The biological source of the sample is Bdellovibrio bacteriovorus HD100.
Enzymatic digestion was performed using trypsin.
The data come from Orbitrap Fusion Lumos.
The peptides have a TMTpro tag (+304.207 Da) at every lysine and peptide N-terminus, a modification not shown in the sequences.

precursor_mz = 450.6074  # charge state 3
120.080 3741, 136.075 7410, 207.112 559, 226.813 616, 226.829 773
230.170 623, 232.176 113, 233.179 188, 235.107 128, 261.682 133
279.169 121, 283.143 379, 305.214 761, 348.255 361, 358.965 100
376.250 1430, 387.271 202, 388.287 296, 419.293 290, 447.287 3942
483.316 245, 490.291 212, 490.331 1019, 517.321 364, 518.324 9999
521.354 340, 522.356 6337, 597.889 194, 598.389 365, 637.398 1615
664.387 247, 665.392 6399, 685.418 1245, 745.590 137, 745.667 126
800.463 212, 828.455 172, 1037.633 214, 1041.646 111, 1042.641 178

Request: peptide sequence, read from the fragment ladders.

For precursor m/z 450.6074 and charge 3+: neutral mass 1348.800 Da.

b ladder as read from the N-terminus, with a proton (1.007) as the base:
b1 376.250: +375.243 = A with the terminal +304.21
b2 447.287: +71.037 = A
b3 518.324: +71.037 = A
b4 665.392: +147.068 = F
b5 828.455: +163.063 = Y
Between the last b ion and the whole peptide (MH+ - H2O): 503.34 = possibly A + K(+304.21) (order not shown)

These steps get as far as AAAFY[gap 503.34], leaving the gaps open.

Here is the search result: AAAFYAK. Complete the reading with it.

The gap of 503.34 is AK(+304.21), calculated 503.339.
The peptide's calculated mass is 1348.800 Da.

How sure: 95%
Labelled peaks: 120.080 [immonium F]; 136.075 [immonium Y]; 207.112 [int YA-CO]; 235.107 [int YA]; 261.682 [y2++]; 305.214 [tag ion]; 348.255 [a1]; 376.250 [b1]; 419.293 [a2]; 447.287 [b2]; 490.331 [a3]; 518.324 [b3]; 522.356 [y2]; 637.398 [a4]; 665.392 [b4]; 685.418 [y3]; 800.463 [a5]; 828.455 [b5]